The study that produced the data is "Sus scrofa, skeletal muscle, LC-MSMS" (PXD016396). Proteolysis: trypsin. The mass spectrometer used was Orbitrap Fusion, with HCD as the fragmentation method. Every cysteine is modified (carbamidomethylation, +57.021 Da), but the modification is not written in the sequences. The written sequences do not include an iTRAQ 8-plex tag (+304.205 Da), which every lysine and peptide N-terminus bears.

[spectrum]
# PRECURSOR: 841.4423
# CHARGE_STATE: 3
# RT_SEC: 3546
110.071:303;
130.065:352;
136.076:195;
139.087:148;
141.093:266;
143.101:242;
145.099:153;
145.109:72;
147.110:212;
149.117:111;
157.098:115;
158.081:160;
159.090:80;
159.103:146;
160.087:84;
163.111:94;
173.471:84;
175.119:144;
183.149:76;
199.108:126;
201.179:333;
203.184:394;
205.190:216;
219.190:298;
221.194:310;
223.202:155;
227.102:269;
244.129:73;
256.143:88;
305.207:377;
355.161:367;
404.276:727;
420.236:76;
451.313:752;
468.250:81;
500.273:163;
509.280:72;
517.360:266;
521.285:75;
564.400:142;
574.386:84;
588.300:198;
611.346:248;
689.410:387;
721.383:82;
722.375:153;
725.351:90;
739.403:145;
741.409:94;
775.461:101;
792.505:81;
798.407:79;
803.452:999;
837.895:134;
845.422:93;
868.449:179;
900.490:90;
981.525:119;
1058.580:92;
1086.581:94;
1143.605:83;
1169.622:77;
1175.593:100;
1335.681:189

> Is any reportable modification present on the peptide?
None.

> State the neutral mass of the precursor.
Neutral mass: 2521.305 Da; formula: (m/z − 1.00728) × 3.

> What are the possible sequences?
- VIGDNPWTPEQLEQCK	secure

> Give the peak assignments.
- 159.090: Imm-W
- 355.161: PEQ internal
- 404.276: b1
- 451.313: y1
- 517.360: b2
- 574.386: b3
- 611.346: y2
- 689.410: b4
- 722.375: y3-NH3
- 739.403: y3
- 775.461: a5
- 803.452: b5
- 868.449: y4
- 900.490: b6
- 981.525: y5
- 1086.581: b7
- 1169.622: b8-H2O
- 1335.681: y8

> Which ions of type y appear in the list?
y1, y2, y3, y4, y5 and y8.

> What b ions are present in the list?
b1, b2, b3, b4, b5, b6 and b7.